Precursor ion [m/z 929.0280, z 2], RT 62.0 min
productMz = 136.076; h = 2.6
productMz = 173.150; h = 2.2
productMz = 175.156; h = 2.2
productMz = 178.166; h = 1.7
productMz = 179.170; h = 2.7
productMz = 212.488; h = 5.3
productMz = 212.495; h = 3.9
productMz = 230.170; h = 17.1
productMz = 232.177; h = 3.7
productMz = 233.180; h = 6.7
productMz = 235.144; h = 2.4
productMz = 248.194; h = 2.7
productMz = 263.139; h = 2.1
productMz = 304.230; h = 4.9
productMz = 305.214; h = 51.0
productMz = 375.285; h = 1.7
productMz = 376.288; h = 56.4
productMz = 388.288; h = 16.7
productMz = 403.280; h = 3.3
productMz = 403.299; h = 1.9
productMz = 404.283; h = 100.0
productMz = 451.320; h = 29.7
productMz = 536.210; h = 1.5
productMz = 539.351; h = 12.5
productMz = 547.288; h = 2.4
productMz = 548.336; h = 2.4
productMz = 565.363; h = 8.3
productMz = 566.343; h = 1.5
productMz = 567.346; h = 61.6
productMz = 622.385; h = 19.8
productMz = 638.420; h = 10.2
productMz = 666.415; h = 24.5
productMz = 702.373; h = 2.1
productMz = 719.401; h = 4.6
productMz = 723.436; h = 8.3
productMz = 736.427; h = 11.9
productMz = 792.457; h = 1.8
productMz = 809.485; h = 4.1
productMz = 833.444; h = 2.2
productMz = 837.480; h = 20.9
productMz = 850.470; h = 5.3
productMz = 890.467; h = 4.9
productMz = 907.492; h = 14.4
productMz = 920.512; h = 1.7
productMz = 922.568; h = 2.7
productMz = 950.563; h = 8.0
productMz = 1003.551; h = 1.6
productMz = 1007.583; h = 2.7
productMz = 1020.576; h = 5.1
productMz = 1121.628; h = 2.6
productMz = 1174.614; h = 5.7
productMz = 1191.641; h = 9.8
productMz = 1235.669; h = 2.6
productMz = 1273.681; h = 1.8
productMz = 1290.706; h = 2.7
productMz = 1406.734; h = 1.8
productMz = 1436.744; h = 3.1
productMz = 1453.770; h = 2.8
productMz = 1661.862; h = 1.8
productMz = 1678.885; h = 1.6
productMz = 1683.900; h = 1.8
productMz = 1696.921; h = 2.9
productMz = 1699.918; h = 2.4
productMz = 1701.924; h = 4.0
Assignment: [TMTpro]-VYVGNLGNNGNK[TMTpro] 0.99
Theoretical neutral mass: 1856.0401 Da | Mass error: +0.7 ppm | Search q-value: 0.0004 | Protein: Serine/arginine-rich splicing factor 3 (Srsf3, P84104) | Taxon: Mus musculus | Order not shown by the fragments: none
Peak annotations: 404.283 -> b1, 567.346 -> b2, 376.288 -> a1, 305.214 -> intact tag, 451.320 -> y1, 666.415 -> b3, 837.480 -> b5, 622.385 -> y3, 907.492 -> y6, 539.351 -> a2, 736.427 -> y4, 638.420 -> a3, 1191.641 -> y9, 565.363 -> y2, 723.436 -> b4, 950.563 -> b6, 1174.614 -> y9-NH3, 850.470 -> y5, 1020.576 -> y7, 890.467 -> y6-NH3, 719.401 -> y4-NH3, 809.485 -> a5, 1436.744 -> y11-NH3, 1453.770 -> y11, 1007.583 -> b7, 922.568 -> a6, 1290.706 -> y10, 136.076 -> imm. Y, 1121.628 -> b8, 1235.669 -> b9, 548.336 -> y2-NH3, 235.144 -> YV-CO internal, 833.444 -> y5-NH3, 263.139 -> YV internal, 1273.681 -> y10-NH3, 1406.734 -> b11, 920.512 -> parent-NH3++, 1003.551 -> y7-NH3

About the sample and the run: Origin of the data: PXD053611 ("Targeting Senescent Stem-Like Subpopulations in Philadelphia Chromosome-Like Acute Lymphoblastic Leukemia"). The specimen is from Mus musculus. Conditions of this sample: run type: fraction series; material: leukemia cells from xenograft; health: CRLF2-rearranged Ph-like B-cell acute lymphoblastic leukemia; treatment: ruxolitinib in vivo; extract: TiO2 phosphopeptide enrichment; mixed channels: ruxolitinib 0, 3, 7, 28, 56 days in two xenograft models; fraction: 17. The digesting enzyme was trypsin. Fragmentation: HCD; instrument: Q Exactive HF.